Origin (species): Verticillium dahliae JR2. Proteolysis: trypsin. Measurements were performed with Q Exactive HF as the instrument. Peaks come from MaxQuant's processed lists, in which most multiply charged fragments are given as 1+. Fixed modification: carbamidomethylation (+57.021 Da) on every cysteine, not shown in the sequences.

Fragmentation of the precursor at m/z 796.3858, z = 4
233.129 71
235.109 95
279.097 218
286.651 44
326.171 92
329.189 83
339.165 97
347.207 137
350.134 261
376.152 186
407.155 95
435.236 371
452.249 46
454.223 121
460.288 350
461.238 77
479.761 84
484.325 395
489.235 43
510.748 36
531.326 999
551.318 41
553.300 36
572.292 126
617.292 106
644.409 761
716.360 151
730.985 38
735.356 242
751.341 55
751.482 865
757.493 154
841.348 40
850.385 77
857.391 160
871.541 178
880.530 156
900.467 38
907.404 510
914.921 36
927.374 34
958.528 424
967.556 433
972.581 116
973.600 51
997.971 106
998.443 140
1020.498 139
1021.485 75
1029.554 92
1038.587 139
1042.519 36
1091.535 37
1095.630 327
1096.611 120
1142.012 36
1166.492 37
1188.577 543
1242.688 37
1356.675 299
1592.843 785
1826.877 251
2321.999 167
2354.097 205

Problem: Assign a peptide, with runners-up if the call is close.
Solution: YPDIQVIASGASSDGHDIPAPAIGDYHPYR
Confidence: 99%
Runners-up: none

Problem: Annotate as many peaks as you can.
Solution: 233.129 = a_2, 286.651 = y_4^2, 326.171 = internal PDI, 376.152 = b_3, 435.236 = y_3, 461.238 = a_4, 489.235 = b_4, 510.748 = y_8^2, 553.300 = internal PDIQV, 572.292 = y_4, 617.292 = b_5, 716.360 = b_6, 735.356 = y_5, 850.385 = y_6, 857.391 = b_17^2, 900.467 = b_8, 907.404 = y_7, 997.971 = b_20^2, 1020.498 = y_8, 1091.535 = y_9, 1142.012 = y_22^2, 1188.577 = y_10, 1356.675 = y_12, 1826.877 = b_18, 2354.097 = y_23

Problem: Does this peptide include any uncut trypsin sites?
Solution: Zero missed sites.

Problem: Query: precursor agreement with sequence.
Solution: Since the calculated m/z is 796.3849, the error works out to +1.1 ppm.

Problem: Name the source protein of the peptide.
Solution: non-reducing end alpha-L-arabinofuranosidase (VDGE_09106, A0A444SAM6), residues 392 to 421; number of other genes with the same peptide: 1.

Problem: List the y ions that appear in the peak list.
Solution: y3, y4, y5, y6, y7, y8, y9, y10, y12, y22 and y23.